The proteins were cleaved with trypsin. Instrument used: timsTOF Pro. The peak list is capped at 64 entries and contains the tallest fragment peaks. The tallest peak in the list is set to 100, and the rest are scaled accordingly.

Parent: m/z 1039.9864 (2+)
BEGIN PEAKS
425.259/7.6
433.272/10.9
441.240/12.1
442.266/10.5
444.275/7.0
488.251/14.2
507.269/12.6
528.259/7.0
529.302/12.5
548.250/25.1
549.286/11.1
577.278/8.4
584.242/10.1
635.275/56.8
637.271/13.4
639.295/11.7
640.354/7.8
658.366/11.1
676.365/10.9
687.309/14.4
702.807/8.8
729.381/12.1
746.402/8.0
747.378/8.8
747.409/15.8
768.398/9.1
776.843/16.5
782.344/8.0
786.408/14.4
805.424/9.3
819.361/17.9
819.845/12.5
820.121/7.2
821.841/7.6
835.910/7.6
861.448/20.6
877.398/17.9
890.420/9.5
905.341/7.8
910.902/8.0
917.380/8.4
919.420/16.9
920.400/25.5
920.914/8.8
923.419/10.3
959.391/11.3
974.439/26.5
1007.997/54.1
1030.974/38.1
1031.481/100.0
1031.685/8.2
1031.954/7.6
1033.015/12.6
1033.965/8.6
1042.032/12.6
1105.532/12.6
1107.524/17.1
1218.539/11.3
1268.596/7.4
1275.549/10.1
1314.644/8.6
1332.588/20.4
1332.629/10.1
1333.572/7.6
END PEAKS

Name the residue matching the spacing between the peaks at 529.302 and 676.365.
The peaks are 147.063 apart, matching phenylalanine (F) with residue mass 147.068.

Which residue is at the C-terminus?
R, arginine.

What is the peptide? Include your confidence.
IQTVSFAGGPM[Oxidation]PQNSPM[Oxidation]ER
Confidence: 0.99

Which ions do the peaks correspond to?
b4 at 442.266, b5 at 529.302, y4 at 548.250, y5 at 635.275, b6-H2O at 658.366, b6 at 676.365, b7-H2O at 729.381, b7 at 747.409, b8-H2O at 786.408, y15++ at 819.361, b9 at 861.448, y7 at 877.398, y17-NH3++ at 910.902, y17++ at 919.420, y8 at 974.439, p-H2O++ at 1030.974, p-NH3++ at 1031.481, b11 at 1105.532, y10 at 1218.539, y11 at 1275.549, y12 at 1332.588

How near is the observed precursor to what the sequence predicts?
The deviation from the calculated m/z of 1039.9853 is +1.0 ppm.